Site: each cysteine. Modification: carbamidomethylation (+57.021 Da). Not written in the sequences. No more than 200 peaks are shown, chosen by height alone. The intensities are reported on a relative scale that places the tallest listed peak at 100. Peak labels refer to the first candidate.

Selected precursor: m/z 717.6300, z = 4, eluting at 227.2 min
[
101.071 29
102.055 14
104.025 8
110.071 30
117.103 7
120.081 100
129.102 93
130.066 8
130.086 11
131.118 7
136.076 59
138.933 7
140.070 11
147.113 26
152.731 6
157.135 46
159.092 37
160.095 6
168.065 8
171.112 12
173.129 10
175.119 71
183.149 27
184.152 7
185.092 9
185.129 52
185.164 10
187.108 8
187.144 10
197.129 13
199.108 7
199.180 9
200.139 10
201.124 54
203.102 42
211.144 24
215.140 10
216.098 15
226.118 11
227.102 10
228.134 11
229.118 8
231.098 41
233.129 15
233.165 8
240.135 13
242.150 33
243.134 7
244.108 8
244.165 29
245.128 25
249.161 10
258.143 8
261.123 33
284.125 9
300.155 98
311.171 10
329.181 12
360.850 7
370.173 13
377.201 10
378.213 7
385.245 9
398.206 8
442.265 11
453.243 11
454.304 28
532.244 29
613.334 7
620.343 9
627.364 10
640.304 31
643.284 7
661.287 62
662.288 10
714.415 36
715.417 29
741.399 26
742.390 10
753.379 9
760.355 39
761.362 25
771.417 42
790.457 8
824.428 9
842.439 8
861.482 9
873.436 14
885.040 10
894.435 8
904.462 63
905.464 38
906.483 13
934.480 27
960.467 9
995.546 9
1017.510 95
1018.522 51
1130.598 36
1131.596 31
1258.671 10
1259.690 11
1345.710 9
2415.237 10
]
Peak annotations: 101.07 = immonium Q, 102.06 = immonium E, 175.12 = y1, 203.10 = a2, 231.10 = b2, 240.14 = int(LGS-H2O), 258.14 = int(LGS), 300.16 = a3, 311.17 = int(AEK-H2O), 329.18 = int(AEK), 442.27 = int(LAEK), 532.24 = y4, 640.30 = int(PTAQQN), 643.28 = y5-H2O, 661.29 = y5, 662.29 = y5 13C, 760.36 = y6, 761.36 = y6 13C, 873.44 = y7, 960.47 = y8, 1017.51 = y9, 1018.52 = y9 13C, 1130.60 = y10, 1131.60 = y10 13C, 1258.67 = y11
Best hit: TEPTAQQNLALQLAEKLGSLVENNER picked at isotope +1
Confidence in the match: highly likely
Molecular formula: C121H204N36O44 | Calculated mass: 2865.4832 Da | Cleavages seen: 10 of 25 | Order not shown by the fragments: T1-E2, P3-E15, N23-E25

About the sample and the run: Derived from Homo sapiens. The sample: material: primary fibroblasts; treatment: interleukin 1-beta; extract: cytoplasmic fraction; method: Q Exactive, data-dependent, label-free. Protein digestion was performed with trypsin. Tandem mass spectra were obtained by HCD.